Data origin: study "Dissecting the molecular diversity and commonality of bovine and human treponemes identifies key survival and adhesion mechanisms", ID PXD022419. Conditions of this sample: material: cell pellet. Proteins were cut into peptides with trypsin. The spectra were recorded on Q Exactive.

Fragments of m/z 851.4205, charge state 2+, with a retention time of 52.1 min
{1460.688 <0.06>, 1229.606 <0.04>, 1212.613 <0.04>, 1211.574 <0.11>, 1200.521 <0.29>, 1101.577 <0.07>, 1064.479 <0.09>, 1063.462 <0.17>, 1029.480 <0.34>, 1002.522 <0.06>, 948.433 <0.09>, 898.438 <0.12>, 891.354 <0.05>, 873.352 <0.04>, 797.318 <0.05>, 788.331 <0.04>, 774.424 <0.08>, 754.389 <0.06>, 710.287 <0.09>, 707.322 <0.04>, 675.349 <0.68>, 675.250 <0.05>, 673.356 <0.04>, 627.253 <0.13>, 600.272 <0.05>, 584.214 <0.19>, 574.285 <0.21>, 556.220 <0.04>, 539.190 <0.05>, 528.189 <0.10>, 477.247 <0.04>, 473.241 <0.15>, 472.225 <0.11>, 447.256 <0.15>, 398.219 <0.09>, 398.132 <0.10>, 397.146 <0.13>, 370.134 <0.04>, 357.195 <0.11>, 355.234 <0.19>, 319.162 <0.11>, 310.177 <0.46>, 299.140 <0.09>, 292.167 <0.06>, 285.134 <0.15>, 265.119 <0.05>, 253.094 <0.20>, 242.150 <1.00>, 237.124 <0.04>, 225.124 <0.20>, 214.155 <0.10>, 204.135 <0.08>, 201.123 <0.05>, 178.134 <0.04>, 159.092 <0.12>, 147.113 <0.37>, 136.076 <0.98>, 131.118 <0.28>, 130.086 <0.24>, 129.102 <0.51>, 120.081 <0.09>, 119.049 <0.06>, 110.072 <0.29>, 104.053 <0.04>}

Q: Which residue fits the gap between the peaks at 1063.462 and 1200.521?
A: Subtraction gives 137.059, which matches the residue mass of histidine (H) (137.059).

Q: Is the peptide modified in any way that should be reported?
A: None.

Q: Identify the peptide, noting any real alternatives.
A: IQLFHDSGMVTYYK (firm)

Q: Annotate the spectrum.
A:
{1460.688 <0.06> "y12+", 1229.606 <0.04> "b11+", 1212.613 <0.04> "n/a", 1211.574 <0.11> "b11-H2O+", 1200.521 <0.29> "y10+", 1101.577 <0.07> "n/a", 1064.479 <0.09> "n/a", 1063.462 <0.17> "y9+", 1029.480 <0.34> "b9+", 1002.522 <0.06> "n/a", 948.433 <0.09> "y8+", 898.438 <0.12> "b8+", 891.354 <0.05> "n/a", 873.352 <0.04> "n/a", 797.318 <0.05> "n/a", 788.331 <0.04> "n/a", 774.424 <0.08> "n/a", 754.389 <0.06> "b6+", 710.287 <0.09> "n/a", 707.322 <0.04> "n/a", 675.349 <0.68> "n/a", 675.250 <0.05> "n/a", 673.356 <0.04> "y5+", 627.253 <0.13> "n/a", 600.272 <0.05> "n/a", 584.214 <0.19> "n/a", 574.285 <0.21> "y4+", 556.220 <0.04> "n/a", 539.190 <0.05> "n/a", 528.189 <0.10> "n/a", 477.247 <0.04> "n/a", 473.241 <0.15> "y3+", 472.225 <0.11> "n/a", 447.256 <0.15> "n/a", 398.219 <0.09> "int(LFH)", 398.132 <0.10> "n/a", 397.146 <0.13> "int(HDSG)", 370.134 <0.04> "n/a", 357.195 <0.11> "n/a", 355.234 <0.19> "b3+", 319.162 <0.11> "n/a", 310.177 <0.46> "y2+", 299.140 <0.09> "n/a", 292.167 <0.06> "y2-H2O+", 285.134 <0.15> "int(FH)", 265.119 <0.05> "int(TY)", 253.094 <0.20> "int(HD)", 242.150 <1.00> "b2+", 237.124 <0.04> "int(TY-CO)", 225.124 <0.20> "b2-NH3+", 214.155 <0.10> "a2+", 204.135 <0.08> "n/a", 201.123 <0.05> "int(VT)", 178.134 <0.04> "n/a", 159.092 <0.12> "n/a", 147.113 <0.37> "y1+", 136.076 <0.98> "imm(Y)", 131.118 <0.28> "n/a", 130.086 <0.24> "y1-NH3+", 129.102 <0.51> "y1-H2O+", 120.081 <0.09> "imm(F)", 119.049 <0.06> "n/a", 110.072 <0.29> "imm(H)", 104.053 <0.04> "imm(M)"}